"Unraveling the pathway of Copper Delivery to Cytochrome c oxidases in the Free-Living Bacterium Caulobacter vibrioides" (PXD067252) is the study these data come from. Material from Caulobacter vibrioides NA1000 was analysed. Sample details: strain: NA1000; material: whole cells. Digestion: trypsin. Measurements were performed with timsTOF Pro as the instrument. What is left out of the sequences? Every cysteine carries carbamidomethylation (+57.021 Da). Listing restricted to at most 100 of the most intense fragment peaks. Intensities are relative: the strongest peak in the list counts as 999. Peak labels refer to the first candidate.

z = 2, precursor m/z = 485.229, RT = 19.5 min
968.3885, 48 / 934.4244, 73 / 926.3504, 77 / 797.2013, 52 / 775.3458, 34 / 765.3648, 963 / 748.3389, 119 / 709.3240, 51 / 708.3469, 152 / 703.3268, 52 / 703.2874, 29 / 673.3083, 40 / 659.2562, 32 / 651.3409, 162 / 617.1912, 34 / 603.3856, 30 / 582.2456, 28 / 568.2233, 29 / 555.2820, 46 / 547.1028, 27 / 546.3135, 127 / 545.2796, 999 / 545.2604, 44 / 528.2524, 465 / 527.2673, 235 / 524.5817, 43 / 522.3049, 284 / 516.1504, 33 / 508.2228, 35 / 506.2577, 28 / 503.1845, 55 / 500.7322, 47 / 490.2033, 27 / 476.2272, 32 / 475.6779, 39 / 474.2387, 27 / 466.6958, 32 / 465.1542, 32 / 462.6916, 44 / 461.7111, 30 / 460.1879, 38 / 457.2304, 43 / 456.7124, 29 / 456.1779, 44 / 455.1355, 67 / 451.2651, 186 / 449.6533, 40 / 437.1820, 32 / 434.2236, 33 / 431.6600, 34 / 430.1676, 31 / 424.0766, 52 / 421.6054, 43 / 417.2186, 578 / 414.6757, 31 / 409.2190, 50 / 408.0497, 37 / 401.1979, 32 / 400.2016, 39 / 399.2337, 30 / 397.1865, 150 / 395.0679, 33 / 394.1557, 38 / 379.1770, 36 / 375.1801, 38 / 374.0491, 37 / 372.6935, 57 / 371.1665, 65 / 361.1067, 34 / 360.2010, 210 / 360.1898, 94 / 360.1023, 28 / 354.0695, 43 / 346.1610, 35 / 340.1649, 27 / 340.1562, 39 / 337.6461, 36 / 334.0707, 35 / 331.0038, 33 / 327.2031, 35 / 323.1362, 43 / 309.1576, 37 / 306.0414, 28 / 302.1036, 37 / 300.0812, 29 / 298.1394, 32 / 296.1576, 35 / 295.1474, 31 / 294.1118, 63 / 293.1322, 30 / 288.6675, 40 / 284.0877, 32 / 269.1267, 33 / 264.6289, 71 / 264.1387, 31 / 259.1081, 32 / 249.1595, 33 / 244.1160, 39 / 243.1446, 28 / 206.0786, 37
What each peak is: y6-NH3++ at 264.6289; y7-NH3++ at 346.1610; y4 at 360.2010; y5-NH3 at 400.2016; y5 at 417.2186; y9++ at 456.7124; parent-H2O++ at 476.2272; y6-NH3 at 528.2524; y6 at 545.2796; y7 at 708.3469; y8-NH3 at 748.3389; y8 at 765.3648
Hits:
1. GFGYQGGAGR | high, 99%
Calculated monoisotopic mass: 968.4464 Da | Bonds covered: 6 of 9 | From protein: BetA-family choline dehydrogenase (CCNA_01706, A0A0H3C822) | Residues: 394-403 | Measured neutral mass: 968.443 Da | Order not fixed by the main ion series: G7-R10